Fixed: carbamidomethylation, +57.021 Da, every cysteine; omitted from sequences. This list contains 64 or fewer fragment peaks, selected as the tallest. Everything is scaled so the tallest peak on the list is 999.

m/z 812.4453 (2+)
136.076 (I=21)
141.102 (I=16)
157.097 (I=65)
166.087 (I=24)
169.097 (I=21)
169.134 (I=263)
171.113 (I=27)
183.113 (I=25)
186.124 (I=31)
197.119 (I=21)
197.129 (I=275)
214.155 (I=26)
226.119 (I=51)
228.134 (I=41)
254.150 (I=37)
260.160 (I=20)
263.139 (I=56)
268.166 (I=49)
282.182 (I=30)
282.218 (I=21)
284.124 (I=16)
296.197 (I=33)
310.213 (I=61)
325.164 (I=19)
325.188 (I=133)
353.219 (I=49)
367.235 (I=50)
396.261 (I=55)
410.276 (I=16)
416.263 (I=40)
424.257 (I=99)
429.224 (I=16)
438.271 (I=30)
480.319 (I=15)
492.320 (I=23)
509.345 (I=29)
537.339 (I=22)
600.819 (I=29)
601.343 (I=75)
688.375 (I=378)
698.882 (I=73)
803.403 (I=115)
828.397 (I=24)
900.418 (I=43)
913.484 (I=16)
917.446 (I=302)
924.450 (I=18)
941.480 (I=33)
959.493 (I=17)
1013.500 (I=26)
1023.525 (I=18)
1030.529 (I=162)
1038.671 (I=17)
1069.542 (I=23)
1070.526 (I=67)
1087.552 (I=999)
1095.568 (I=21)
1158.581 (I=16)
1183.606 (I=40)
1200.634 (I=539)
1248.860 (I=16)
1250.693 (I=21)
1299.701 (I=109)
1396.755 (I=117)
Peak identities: {"y11+": 1087.55, "y12+": 1200.63, "y7+": 688.38, "y9+": 917.45, "internal-PV": 197.13, "internal-PV-CO": 169.13, "y10+": 1030.53, "b4+": 325.19, "y14+": 1396.76, "y8+": 803.40, "y13+": 1299.70, "b5+": 424.26, "y6+": 601.34, "y14++": 698.88, "y11-NH3+": 1070.53, "b2+": 157.10, "internal-PVI": 310.21, "a5+": 396.26, "internal-GAP": 226.12, "internal-PVIG": 367.24, "internal-APV": 268.17, "y9-NH3+": 900.42, "b3+": 228.13, "y12-NH3+": 1183.61, "y3+": 416.26, "a6+": 509.35, "y12++": 600.82, "internal-IG": 171.11, "y10-NH3+": 1013.50, "y11-H2O+": 1069.54, "b6+": 537.34, "internal-AP": 169.10, "y2+": 260.16, "internal-AP-CO": 141.10, "internal-PVIGL": 480.32}
Rank 1: VGAPVIGLNDSGGARIQ [very strong]
Formula: C69H118N22O23
Species: Caenorhabditis elegans
Measured neutral mass: 1622.876 Da
Termini: one end was not made by the enzyme

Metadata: Species sampled: Caenorhabditis elegans. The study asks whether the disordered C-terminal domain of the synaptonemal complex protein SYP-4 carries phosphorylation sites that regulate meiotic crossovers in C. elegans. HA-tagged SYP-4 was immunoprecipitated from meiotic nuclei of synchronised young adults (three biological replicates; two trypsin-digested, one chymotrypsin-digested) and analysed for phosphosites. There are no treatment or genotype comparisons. The sample: strain: syp-4::ha(ie29); gfp::cosa-1(meIs8); genotype: HA-tagged SYP-4, GFP-tagged COSA-1; material: meiotic nuclei from germline; time: young adult (48 hours after L1); medium: peptone-enriched nematode growth medium with E. coli OP50; treatment: bait: anti-HA antibody (SYP-4::HA); extract: anti-HA immunoprecipitation, in-gel digestion. The protease used was chymotrypsin.